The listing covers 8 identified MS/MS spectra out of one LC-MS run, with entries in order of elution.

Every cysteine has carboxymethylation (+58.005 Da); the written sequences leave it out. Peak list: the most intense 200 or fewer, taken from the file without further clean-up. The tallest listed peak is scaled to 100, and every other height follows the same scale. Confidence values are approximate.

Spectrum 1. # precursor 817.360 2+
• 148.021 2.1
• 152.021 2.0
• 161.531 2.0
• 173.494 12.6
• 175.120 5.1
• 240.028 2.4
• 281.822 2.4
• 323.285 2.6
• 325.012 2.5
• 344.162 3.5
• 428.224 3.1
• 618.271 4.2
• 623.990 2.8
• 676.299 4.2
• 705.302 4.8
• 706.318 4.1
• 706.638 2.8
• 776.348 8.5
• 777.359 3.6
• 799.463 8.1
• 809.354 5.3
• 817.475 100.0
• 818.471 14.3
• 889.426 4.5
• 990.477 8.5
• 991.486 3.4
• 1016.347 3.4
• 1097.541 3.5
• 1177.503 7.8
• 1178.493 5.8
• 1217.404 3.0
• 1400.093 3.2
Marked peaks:
y7: 776.35
y9: 990.48
y1: 175.12
y6: 705.30
y8: 889.43
y5: 618.27
y9 isotope: 991.49
Rank 1: DDSPTQTLASPNACR
P(correct): 0.90
Mods: only the fixed ones
Elemental formula: C64H104N20O28S
Measured neutral mass: 1632.705 Da

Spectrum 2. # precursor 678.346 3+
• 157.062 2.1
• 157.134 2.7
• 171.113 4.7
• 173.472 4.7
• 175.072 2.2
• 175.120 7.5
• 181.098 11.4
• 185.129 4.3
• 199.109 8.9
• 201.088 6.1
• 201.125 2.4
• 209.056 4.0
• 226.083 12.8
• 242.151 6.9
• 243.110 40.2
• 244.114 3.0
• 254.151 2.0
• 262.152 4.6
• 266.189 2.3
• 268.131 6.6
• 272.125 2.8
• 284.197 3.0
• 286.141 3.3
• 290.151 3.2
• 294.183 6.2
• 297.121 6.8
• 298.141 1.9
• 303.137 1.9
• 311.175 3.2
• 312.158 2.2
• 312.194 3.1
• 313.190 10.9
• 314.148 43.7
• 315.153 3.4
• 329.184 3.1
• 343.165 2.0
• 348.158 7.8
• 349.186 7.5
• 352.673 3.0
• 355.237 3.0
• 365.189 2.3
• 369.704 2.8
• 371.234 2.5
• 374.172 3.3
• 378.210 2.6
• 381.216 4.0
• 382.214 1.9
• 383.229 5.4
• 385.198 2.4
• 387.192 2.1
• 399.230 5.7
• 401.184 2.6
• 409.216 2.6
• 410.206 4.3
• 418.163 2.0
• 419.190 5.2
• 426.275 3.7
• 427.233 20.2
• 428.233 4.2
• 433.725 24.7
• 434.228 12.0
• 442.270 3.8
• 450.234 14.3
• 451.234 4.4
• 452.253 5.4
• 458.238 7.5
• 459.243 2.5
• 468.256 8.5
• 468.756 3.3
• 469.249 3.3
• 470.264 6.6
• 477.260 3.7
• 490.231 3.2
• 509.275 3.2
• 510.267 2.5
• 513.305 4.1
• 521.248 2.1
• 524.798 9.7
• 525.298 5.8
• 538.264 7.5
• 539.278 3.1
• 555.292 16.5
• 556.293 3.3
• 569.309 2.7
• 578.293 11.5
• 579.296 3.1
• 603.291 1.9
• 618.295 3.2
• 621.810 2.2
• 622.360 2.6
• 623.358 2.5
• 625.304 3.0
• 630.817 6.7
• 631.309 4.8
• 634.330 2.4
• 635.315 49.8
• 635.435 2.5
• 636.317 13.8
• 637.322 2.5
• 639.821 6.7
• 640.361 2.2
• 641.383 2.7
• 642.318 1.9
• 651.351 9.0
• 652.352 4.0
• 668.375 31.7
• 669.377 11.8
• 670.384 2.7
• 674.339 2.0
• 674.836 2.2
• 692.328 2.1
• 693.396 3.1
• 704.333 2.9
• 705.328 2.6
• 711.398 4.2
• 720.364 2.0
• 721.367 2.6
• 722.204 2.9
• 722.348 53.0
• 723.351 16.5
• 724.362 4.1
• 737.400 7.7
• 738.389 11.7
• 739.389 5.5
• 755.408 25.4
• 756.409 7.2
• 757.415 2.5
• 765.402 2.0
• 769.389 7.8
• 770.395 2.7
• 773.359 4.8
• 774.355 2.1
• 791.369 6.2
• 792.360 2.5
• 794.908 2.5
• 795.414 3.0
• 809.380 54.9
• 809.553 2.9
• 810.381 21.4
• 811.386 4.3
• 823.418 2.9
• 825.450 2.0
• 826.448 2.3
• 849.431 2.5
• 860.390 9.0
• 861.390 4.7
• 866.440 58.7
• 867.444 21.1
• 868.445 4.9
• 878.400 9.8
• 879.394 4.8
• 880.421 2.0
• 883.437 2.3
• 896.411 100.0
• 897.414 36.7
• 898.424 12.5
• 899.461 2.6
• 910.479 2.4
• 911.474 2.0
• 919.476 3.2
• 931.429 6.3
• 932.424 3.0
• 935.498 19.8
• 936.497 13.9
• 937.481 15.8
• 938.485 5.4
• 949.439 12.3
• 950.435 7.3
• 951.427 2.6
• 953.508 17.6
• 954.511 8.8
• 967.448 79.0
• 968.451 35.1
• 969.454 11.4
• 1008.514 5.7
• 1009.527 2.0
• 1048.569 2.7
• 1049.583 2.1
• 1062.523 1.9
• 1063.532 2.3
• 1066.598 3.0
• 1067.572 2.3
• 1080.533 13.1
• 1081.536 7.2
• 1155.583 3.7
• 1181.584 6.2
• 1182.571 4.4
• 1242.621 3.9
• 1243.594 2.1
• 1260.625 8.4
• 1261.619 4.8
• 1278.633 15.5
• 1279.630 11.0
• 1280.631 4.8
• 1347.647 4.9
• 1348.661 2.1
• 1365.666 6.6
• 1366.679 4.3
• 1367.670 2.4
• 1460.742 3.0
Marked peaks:
y9: 896.41
y10: 967.45
y8: 809.38
y7: 722.35
y6: 635.32
b3: 314.15
b2: 243.11
y9 isotope: 897.41
y10 isotope: 968.45
b6: 668.38
b7: 755.41
y8 isotope: 810.38
b4: 427.23
b9-H2O: 935.50
b9: 953.51
y7 isotope: 723.35
b5: 555.29
y13: 1278.63
y4: 450.23
b9-H2O isotope: 936.50
y6 isotope: 636.32
y11: 1080.53
b2-NH3: 226.08
y9 2nd isotope: 898.42
y10-H2O: 949.44
b6 isotope: 669.38
b7-NH3: 738.39
y5: 578.29
y10 2nd isotope: 969.45
internal PT-H2O: 181.10
y13 isotope: 1279.63
internal QAI: 313.19
y9-H2O: 878.40
b6-NH3: 651.35
internal PT: 199.11
b9 isotope: 954.51
y13-H2O: 1260.63
b7-H2O: 737.40
b5-NH3: 538.26
y3: 349.19
y1: 175.12
y10-H2O isotope: 950.44
b7 isotope: 756.41
y11 isotope: 1081.54
internal IQ: 242.15
b3-NH3: 297.12
y13++: 639.82
y13-H2O++: 630.82
internal PTIAS: 470.26
y14: 1365.67
internal SPT-H2O: 268.13
internal PTI-H2O: 294.18
y8-H2O: 791.37
y12: 1181.58
b7-NH3 isotope: 739.39
internal PTIA: 383.23
y14-H2O: 1347.65
y13-NH3++: 631.31
y13-H2O isotope: 1261.62
y13 2nd isotope: 1280.63
internal PT-CO: 171.11
y2: 262.15
y4 isotope: 451.23
b4-NH3: 410.21
internal AI: 185.13
y8 2nd isotope: 811.39
y14 isotope: 1366.68
b4 isotope: 428.23
b6-NH3 isotope: 652.35
internal IQIS: 442.27
internal AIQI: 426.28
b3 isotope: 315.15
internal SPT: 286.14
b5 isotope: 556.29
internal QIS-H2O: 311.18
internal PTI: 312.19
internal QIS: 329.18
y5 isotope: 579.30
b10: 1066.60
b2 isotope: 244.11
y15-H2O: 1460.74
y7-H2O++: 352.67
y16-H2O++ isotope: 795.41
internal IQI: 355.24
y7-H2O: 704.33
b6 2nd isotope: 670.38
internal AI-CO: 157.13
y8-NH3: 792.36
b7 2nd isotope: 757.42
y6 2nd isotope: 637.32
y16-H2O++: 794.91
internal IS: 201.13
y11-H2O isotope: 1063.53
internal SS: 175.07
y14-H2O++ isotope: 674.84
internal SS-H2O: 157.06
y14-H2O isotope: 1348.66
y14-H2O++: 674.34
y11-H2O: 1062.52
Rank 1: NQAIQISPTIASSSGQTSSR
P(correct): 0.99
Mods: none
Elemental formula: C82H141N27O33
Measured neutral mass: 2032.016 Da

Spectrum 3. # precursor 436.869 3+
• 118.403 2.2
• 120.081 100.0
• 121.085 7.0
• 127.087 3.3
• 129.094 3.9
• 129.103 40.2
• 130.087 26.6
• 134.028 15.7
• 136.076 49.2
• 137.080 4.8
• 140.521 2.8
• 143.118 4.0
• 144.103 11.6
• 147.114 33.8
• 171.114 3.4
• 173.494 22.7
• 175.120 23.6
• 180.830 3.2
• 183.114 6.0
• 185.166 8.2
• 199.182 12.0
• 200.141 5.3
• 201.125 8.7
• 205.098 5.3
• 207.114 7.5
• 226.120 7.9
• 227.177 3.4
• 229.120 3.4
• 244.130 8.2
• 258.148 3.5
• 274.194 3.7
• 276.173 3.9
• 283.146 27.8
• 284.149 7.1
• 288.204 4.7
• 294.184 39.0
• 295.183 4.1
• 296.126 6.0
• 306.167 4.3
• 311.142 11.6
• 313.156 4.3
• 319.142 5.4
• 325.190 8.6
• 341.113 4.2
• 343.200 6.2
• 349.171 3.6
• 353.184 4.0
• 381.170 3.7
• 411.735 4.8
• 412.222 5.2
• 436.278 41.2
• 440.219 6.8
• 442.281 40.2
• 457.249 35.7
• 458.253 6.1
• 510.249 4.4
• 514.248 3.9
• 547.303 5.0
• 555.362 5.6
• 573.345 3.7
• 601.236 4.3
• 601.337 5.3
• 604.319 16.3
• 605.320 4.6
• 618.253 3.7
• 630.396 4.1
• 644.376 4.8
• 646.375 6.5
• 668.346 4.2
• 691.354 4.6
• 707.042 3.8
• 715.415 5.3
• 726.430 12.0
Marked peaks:
Imm-F: 120.08
Imm-Y: 136.08
y1-H2O: 129.10
y2: 294.18
b4: 457.25
y1: 147.11
internal FY-CO: 283.15
y1-NH3: 130.09
y4: 604.32
internal FY: 311.14
b3-H2O: 325.19
b2: 244.13
b2-H2O: 226.12
internal FY-CO isotope: 284.15
Imm-F isotope: 121.09
b4-NH3: 440.22
b3: 343.20
b4 isotope: 458.25
Imm-Y isotope: 137.08
y5: 691.35
y4 isotope: 605.32
b5-NH3: 601.24
y2-H2O: 276.17
b5: 618.25
Rank 1: DKVNCSFYFK
P(correct): 0.99
Mods: only the fixed ones
Elemental formula: C60H85N13O18S
Measured neutral mass: 1307.585 Da

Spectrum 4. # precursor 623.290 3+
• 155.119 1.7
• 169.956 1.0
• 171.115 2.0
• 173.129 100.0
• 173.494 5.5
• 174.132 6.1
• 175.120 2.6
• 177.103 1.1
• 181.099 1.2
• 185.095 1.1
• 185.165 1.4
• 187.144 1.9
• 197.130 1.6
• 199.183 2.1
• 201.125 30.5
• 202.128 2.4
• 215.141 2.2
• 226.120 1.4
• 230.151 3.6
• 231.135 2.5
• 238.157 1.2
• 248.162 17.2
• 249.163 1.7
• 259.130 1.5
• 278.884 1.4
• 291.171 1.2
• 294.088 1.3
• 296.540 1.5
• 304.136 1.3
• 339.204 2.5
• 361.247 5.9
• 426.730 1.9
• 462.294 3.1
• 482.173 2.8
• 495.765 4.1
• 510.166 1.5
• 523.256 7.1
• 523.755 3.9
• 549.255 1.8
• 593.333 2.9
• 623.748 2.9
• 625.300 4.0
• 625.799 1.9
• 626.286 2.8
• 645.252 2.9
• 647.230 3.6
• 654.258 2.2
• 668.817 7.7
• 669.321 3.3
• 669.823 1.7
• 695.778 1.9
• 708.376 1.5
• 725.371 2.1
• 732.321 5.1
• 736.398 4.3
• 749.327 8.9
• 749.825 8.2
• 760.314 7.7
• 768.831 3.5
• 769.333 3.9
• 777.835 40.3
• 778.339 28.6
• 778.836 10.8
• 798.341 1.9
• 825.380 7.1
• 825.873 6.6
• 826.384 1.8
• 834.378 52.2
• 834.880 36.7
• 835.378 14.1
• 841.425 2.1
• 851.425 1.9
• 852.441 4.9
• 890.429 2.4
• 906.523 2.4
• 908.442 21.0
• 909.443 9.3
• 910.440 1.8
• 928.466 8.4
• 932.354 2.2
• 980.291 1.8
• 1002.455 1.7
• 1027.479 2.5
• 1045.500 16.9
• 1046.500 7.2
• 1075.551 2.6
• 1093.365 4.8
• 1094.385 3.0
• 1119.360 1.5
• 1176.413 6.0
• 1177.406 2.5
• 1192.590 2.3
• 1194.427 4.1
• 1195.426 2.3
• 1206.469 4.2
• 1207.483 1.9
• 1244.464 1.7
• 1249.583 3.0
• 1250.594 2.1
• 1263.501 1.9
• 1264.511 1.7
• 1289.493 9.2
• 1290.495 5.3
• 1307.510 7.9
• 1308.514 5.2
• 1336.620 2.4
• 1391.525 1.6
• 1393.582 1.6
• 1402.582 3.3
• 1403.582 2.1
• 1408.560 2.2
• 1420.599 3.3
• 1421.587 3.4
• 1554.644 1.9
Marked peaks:
a2: 173.13
y15++: 834.38
y14++: 777.84
y15++ isotope: 834.88
b2: 201.13
y14++ isotope: 778.34
y8: 908.44
y2: 248.16
y9: 1045.50
y15++ 2nd isotope: 835.38
y14++ 2nd isotope: 778.84
y8 isotope: 909.44
y13++: 749.33
y13++ isotope: 749.83
y12++: 668.82
y9 isotope: 1046.50
y9++: 523.26
y15-H2O++: 825.38
a2 isotope: 174.13
y3: 361.25
y6: 736.40
y11++: 625.30
y14-H2O++ isotope: 769.33
y9++ isotope: 523.76
y2-H2O: 230.15
y14-H2O++: 768.83
y12++ isotope: 669.32
y4: 462.29
y11: 1249.58
y2-NH3: 231.14
y12: 1336.62
b2 isotope: 202.13
y8-H2O: 890.43
internal LT: 215.14
y11 isotope: 1250.59
internal IG: 171.12
y11++ isotope: 625.80
y7: 851.43
internal LT-CO: 187.14
y8 2nd isotope: 910.44
y12++ 2nd isotope: 669.82
y2 isotope: 249.16
internal LT-H2O: 197.13
Rank 1: TVIGCSGFHGDCLTLTK
P(correct): 0.99
Mods: only the fixed ones
Elemental formula: C79H126N20O28S2
Measured neutral mass: 1866.848 Da

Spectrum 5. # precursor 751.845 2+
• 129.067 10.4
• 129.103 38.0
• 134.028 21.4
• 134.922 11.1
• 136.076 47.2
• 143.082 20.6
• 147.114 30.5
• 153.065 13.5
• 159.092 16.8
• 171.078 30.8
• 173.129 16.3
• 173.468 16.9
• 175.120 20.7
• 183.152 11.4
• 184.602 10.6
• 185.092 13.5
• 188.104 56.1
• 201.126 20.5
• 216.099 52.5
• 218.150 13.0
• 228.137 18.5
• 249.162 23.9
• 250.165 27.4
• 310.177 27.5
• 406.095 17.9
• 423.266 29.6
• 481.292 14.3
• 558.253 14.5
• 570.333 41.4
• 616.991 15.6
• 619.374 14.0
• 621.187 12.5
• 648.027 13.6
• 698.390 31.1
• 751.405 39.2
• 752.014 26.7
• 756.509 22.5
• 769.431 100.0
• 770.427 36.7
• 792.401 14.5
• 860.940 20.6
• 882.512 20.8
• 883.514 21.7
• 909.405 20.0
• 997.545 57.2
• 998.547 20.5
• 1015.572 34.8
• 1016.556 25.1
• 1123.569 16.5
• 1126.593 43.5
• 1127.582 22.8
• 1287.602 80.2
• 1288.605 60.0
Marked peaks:
y6: 769.43
y10: 1287.60
y10 isotope: 1288.61
y8: 997.55
a2: 188.10
b2: 216.10
Imm-Y: 136.08
y9: 1126.59
y4: 570.33
y1-H2O: 129.10
y5: 698.39
y1: 147.11
y3: 423.27
y2: 310.18
y7 isotope: 883.51
y7: 882.51
y8 isotope: 998.55
internal CED: 406.10
b5: 621.19
Rank 1: NTCEDIAQFLYK
P(correct): 0.99
Mods: only the fixed ones
Elemental formula: C66H99N15O23S
Measured neutral mass: 1501.675 Da

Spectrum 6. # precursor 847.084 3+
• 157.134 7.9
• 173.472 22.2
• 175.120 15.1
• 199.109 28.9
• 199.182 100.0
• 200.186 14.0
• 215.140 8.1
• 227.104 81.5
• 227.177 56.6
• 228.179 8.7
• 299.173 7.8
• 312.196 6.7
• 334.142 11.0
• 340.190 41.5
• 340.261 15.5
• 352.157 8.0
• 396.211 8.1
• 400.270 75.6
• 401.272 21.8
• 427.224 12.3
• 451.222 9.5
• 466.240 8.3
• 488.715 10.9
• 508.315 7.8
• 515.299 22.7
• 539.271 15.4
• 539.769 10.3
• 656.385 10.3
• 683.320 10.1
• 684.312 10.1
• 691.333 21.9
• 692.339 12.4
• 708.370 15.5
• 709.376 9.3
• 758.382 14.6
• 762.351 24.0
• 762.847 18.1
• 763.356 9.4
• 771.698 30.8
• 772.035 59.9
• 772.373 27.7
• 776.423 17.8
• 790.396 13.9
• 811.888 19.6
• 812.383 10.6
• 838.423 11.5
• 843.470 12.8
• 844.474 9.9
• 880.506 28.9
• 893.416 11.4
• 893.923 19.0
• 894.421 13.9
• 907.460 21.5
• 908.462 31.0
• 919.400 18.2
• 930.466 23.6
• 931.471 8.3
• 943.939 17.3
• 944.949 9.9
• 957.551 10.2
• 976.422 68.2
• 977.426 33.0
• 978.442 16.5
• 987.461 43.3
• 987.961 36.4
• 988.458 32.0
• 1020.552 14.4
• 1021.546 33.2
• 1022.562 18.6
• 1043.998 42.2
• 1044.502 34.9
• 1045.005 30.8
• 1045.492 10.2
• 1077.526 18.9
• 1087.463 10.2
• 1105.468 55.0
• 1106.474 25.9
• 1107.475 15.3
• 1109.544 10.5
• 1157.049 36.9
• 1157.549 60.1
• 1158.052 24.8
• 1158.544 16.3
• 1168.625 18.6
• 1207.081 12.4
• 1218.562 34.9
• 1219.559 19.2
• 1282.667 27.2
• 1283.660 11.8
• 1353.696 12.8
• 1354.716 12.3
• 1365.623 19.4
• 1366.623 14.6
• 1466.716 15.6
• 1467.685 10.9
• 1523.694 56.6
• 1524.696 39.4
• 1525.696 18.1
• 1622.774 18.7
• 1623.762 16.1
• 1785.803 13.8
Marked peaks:
a2: 199.18
internal PE: 227.10
y3: 400.27
y8: 976.42
y20++ isotope: 1157.55
y20+++ isotope: 772.04
y13: 1523.69
b2: 227.18
y9: 1105.47
y17++: 987.46
y18++: 1044.00
internal IPE: 340.19
y13 isotope: 1524.70
y20++: 1157.05
y17++ isotope: 987.96
y10: 1218.56
y18++ isotope: 1044.50
y8 isotope: 977.43
y17++ 2nd isotope: 988.46
y20+++: 771.70
y18++ 2nd isotope: 1045.01
internal PE-CO: 199.11
y20+++ 2nd isotope: 772.37
y9 isotope: 1106.47
y20++ 2nd isotope: 1158.05
y13++: 762.35
y4: 515.30
internal PEISTY: 691.33
y3 isotope: 401.27
y14++: 811.89
y11: 1365.62
y10 isotope: 1219.56
y15++ isotope: 893.92
y14: 1622.77
y7: 919.40
y13 2nd isotope: 1525.70
y13++ isotope: 762.85
y16++: 943.94
y17-H2O++: 978.44
y20++ 3rd isotope: 1158.54
y9 2nd isotope: 1107.48
y1: 175.12
y6: 758.38
y11 isotope: 1366.62
a2 isotope: 200.19
y15++ 2nd isotope: 894.42
y15: 1785.80
internal PEISTY isotope: 692.34
internal PEIS: 427.22
y15++: 893.42
y8++: 488.72
y14++ isotope: 812.38
y9-H2O: 1087.46
y11++: 683.32
internal STYV: 451.22
b2 isotope: 228.18
Rank 1: IIPEISTYVGTFLEGCQDDPKR
P(correct): 0.99
Mods: only the fixed ones
Elemental formula: C112H175N27O38S
Measured neutral mass: 2538.230 Da

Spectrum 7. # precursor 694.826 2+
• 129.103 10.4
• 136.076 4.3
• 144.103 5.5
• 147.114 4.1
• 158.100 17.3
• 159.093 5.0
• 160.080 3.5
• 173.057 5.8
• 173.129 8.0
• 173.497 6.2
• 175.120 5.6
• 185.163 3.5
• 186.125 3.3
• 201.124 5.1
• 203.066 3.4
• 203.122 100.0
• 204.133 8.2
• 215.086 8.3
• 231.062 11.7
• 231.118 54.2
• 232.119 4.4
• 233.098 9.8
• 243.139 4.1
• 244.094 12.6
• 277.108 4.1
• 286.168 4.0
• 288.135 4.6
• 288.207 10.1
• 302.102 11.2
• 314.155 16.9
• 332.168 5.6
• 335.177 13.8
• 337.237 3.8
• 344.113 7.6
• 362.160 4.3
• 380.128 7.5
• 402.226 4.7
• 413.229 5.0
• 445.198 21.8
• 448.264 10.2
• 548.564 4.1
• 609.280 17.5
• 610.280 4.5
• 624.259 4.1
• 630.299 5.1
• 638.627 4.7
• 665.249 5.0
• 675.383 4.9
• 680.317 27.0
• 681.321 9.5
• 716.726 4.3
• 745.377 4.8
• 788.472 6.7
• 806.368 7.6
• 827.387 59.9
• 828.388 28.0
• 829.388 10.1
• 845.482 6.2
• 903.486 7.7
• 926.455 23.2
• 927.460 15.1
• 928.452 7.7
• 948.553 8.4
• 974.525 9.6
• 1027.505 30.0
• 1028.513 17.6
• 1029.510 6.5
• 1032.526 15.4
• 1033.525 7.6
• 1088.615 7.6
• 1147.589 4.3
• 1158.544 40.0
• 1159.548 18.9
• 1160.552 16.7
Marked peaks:
a2: 203.12
y7: 827.39
b2: 231.12
y10: 1158.54
y9: 1027.51
y7 isotope: 828.39
y6: 680.32
y8: 926.46
b4-H2O: 445.20
y10 isotope: 1159.55
y9 isotope: 1028.51
y5: 609.28
internal VMT-H2O: 314.16
y10 2nd isotope: 1160.55
y8 isotope: 927.46
y3: 335.18
y1-H2O: 129.10
y4: 448.26
y7 2nd isotope: 829.39
internal MT: 233.10
y6 isotope: 681.32
internal MT-H2O: 215.09
internal TV-CO: 173.13
internal FAC: 380.13
y9 2nd isotope: 1029.51
internal VMT: 332.17
internal TV: 201.12
y5 isotope: 610.28
b2 isotope: 232.12
b3: 362.16
y1: 147.11
y2-H2O: 186.13
Rank 1: MVMTVFACLMGK
P(correct): 0.99
Mods: only the fixed ones
Elemental formula: C60H101N13O16S4
Measured neutral mass: 1387.637 Da

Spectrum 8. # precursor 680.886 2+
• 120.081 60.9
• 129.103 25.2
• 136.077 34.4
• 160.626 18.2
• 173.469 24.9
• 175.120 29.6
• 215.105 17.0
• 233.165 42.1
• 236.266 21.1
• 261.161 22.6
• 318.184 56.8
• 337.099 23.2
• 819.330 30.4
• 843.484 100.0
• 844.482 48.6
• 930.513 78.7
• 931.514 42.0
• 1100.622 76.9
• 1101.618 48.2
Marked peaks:
y7: 843.48
y8: 930.51
y10: 1100.62
Imm-F: 120.08
b3: 318.18
y7 isotope: 844.48
y10 isotope: 1101.62
a2: 233.17
y8 isotope: 931.51
y1: 175.12
b2: 261.16
Rank 1: LFGLSPCLLALR
P(correct): 0.90
Mods: only the fixed ones
Elemental formula: C63H105N15O16S
Measured neutral mass: 1359.757 Da

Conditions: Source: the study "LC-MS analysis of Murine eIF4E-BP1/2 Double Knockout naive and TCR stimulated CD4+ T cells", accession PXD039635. Material from Mus musculus was analysed. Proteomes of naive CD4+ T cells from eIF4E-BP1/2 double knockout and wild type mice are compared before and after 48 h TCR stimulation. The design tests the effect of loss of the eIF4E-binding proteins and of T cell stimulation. Protein cleavage by trypsin. Which instrument? Orbitrap Fusion.